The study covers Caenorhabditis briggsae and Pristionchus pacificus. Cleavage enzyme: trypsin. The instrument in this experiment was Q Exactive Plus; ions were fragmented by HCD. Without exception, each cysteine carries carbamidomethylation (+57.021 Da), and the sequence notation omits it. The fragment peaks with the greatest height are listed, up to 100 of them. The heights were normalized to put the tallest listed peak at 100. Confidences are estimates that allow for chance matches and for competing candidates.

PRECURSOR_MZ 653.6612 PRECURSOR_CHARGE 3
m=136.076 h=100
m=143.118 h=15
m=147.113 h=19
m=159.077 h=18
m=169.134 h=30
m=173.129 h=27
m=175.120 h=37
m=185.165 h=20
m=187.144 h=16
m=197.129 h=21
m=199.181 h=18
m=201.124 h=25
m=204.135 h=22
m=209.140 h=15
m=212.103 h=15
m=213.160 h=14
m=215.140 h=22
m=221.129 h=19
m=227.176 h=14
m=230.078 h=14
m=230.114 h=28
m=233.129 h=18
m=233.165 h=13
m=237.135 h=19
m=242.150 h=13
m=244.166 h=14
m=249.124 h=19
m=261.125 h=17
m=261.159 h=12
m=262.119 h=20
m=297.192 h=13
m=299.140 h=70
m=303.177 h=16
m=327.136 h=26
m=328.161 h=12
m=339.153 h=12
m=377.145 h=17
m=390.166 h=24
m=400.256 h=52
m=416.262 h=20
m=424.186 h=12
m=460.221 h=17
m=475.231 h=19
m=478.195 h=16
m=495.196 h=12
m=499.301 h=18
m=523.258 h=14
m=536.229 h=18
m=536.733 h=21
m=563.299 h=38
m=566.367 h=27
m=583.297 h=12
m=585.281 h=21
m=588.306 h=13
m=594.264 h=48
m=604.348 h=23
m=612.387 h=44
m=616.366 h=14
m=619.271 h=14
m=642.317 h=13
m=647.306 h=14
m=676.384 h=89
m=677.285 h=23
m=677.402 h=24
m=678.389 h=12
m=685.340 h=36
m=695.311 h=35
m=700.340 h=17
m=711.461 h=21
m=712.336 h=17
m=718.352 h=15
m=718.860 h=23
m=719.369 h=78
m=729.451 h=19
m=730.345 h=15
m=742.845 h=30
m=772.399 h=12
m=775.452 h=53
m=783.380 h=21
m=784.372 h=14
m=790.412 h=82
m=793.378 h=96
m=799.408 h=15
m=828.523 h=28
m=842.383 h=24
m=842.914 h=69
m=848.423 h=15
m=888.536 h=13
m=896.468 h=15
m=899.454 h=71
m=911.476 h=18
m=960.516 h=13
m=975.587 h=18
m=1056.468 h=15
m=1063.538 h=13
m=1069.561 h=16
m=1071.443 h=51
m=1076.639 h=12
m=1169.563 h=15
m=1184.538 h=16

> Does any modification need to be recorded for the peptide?
Yes, it is modified: oxidation on M13.

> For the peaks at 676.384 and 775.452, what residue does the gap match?
It works out to 99.068, which fits valine (V) (residue mass 99.068).

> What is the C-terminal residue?
It is arginine (R).

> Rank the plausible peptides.
HNQDVTFNDLVLM[+15.9949]IQR
Confidence in the match: 0.99

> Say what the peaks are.
y1 at 175.12, y2 at 303.18, b6-H2O^2+ at 339.15, int. FND at 377.15, y3 at 416.26, int. TFND at 478.20, b4 at 495.20, y4-CH4SO at 499.30, b9^2+ at 536.23, b9^2+ isotope at 536.73, y4 at 563.30, b5 at 594.26, y5-CH4SO at 612.39, y5 at 676.38, b6 at 695.31, y6 at 775.45, y13^2+ at 790.41, b7 at 842.38, y7 at 888.54, b9 at 1071.44, b10 at 1184.54
Likely interfering peptide: AGTIFNNVLVTDSIEEAKEHAAER [z=4] - b3 at 230.11, y5 at 583.30, y6 at 712.34, b7 at 718.35, y8 at 911.48, y10 at 1169.56